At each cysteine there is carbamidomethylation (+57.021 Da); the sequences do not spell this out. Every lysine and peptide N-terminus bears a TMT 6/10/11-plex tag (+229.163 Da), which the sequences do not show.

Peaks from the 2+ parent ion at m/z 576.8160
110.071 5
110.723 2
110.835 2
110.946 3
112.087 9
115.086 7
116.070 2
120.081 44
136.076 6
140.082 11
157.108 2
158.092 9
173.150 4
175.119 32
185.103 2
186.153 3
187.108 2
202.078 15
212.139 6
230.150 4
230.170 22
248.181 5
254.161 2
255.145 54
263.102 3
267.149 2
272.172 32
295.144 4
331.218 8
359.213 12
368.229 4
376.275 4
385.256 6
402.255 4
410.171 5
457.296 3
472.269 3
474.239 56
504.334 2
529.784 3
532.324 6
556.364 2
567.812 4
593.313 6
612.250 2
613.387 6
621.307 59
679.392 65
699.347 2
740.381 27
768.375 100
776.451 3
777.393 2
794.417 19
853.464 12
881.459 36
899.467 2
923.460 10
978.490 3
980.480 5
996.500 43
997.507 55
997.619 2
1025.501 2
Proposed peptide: EDFFIPR - secure, 99%
Modified residues: only the fixed ones
Molecular formula: C52[13C]4H82N11[15N]O14
Mass error: -0.3 ppm
Bond coverage: 6 of 6
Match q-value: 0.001
Neutral mass: 1151.617 Da
Peaks accounted for: 768.375 = b4, 679.392 = y5, 621.307 = b3, 474.239 = b2, 255.145 = y2-NH3, 120.081 = F immonium, 881.459 = b5, 175.119 = y1, 272.172 = y2, 740.381 = a4, 230.170 = tag ion, 794.417 = y6, 359.213 = b1, 853.464 = a5, 158.092 = y1-NH3, 112.087 = R-NH3 immonium, 331.218 = a1, 593.313 = a3, 532.324 = y4, 385.256 = y3, 410.171 = int. DFF, 567.812 = parent-H2O++, 368.229 = y3-NH3, 295.144 = int. FF, 263.102 = int. DF, 254.161 = y2-H2O, 157.108 = y1-H2O, 777.393 = y6-NH3, 267.149 = int. FF-CO

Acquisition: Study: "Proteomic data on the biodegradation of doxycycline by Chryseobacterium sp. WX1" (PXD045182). Sample from Chryseobacterium sp. P567. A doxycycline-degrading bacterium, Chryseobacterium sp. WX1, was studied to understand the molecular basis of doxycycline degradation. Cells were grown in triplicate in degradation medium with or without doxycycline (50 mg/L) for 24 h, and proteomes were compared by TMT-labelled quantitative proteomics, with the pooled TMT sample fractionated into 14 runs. The sample: strain: WX1; material: cells; time: 24 h; medium: doxycycline degradation medium. Enzyme: trypsin. Peptides were fragmented with HCD and the spectra were recorded on Orbitrap Exploris 480.